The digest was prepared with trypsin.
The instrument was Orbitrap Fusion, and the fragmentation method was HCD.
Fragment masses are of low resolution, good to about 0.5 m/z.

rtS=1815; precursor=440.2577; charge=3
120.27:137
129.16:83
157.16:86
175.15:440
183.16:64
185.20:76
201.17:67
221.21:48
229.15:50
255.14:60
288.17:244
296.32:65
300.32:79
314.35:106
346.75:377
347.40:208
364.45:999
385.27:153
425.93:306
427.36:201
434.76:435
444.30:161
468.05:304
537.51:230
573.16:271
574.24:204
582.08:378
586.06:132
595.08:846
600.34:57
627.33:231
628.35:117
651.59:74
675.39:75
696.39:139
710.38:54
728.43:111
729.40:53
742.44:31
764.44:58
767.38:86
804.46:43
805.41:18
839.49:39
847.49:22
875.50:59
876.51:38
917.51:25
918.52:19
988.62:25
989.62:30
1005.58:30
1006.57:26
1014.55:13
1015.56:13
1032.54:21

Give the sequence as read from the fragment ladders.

The precursor at m/z 440.2577 with charge 3+ has a neutral mass of 1317.751 Da.

Reading from the N-terminal end, the b series starts at a proton (1.007):
b2 229.15: +228.14 = a mass that would fit D + L/I, or E + V, or M + P, or N + N
b3 385.27: +156.12 = R
b5 627.33: +242.06 = a mass that would fit E + L/I, or K/Q + N
b6 728.43: +101.10 = T
b7 875.50: +147.07 = F
b8 988.62: +113.12 = L/I
Step from the last b ion to MH+ less water: 312.13 = perhaps R + R

Combined: {228.14}R{242.06}TFL{312.13}. These steps give only the mass of each gap. Read L as L or I.

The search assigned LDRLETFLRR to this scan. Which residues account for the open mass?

228.14: LD, 228.111 by calculation
242.06: LE, 242.127 by calculation
312.13: RR, 312.202 by calculation
Calculated mass 1317.752 Da; observed 1317.751 Da.

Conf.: confident
Marked peaks: 175.15: y1, 444.30: y3, 296.32: y4^2+, 346.75: y5^2+, 468.05: y7^2+, 229.15: b2, 385.27: b3, 627.33: b5, 314.35: b5^2+, 728.43: b6, 875.50: b7, 988.62: b8, 573.16: b9^2+, 157.16: y1-18, 427.36: y3-17, 675.39: y5-17, 804.46: y6-17, 917.51: y7-17, 710.38: b6-18, 201.17: a2, 364.45: y8^3+ or b6^2+, 120.27: imm F, 628.35: b5 isotope, 729.40: b6 isotope, 805.41: y6-17 isotope, 876.51: b7 isotope